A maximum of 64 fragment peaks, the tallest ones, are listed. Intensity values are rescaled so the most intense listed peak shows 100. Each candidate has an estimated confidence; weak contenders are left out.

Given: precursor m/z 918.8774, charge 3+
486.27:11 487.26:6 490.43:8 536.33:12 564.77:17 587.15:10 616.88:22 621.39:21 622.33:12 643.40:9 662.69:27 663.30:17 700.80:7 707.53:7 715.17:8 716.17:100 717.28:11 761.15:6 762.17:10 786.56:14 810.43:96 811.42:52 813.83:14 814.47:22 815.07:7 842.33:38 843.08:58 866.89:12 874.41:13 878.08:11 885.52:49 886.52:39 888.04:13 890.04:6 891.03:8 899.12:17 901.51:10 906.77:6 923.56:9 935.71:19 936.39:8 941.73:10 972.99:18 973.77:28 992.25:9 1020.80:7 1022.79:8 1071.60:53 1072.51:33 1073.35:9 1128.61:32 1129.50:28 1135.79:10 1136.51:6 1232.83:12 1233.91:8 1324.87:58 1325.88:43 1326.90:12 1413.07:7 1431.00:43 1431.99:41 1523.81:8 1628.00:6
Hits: {"[+229.1629]-EVASVAVWGPVPTPLVIPLNPLTR": "99%"}
PTMs: a TMT 6/10/11-plex tag on the N-terminus | Molecular formula: C127[13C]4H213N30[15N]O33 | Theoretical neutral mass: 2753.6047 Da | Mass error: +2.1 ppm | Cleavages seen: 12 of 23 | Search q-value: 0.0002 | Taxon: Paratrimastix pyriformis | Observed mass: 2753.610 Da | Stretches of unproven order: E1-V5, P10-V11, P12-T13, P18-N20, P21-R24
Assignments: {"y4+": 486.27, "y7+": 810.43, "y8+": 923.56, "y10+": 1135.79, "y11+": 1232.83, "y11++": 616.88, "y13+": 1431.00, "y13++": 716.17, "y15++": 814.47, "y16++": 842.33, "y17++": 935.71, "y19++": 1020.80, "b6+": 786.56, "b7+": 885.52, "b8+": 1071.60, "b8++": 536.33, "b9+": 1128.61, "b9++": 564.77, "b11+": 1324.87, "b13++": 762.17, "b15++": 866.89, "b17++": 972.99, "y7+ isotope": 811.42, "b8+ isotope": 1072.51, "b9+ isotope": 1129.50, "y11+ isotope": 1233.91, "b11+ isotope": 1325.88, "y13+ isotope": 1431.99}

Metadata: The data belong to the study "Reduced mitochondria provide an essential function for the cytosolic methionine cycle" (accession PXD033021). Sample source (organism): Paratrimastix pyriformis. Conditions of this sample: material: cells; tmt channels: differential centrifugation subcellular fractions (LOPIT). Proteins were digested with trypsin. Mass spectrometer Orbitrap Fusion, fragmentation CID. Fragment masses are of low resolution, good to about 0.5 m/z.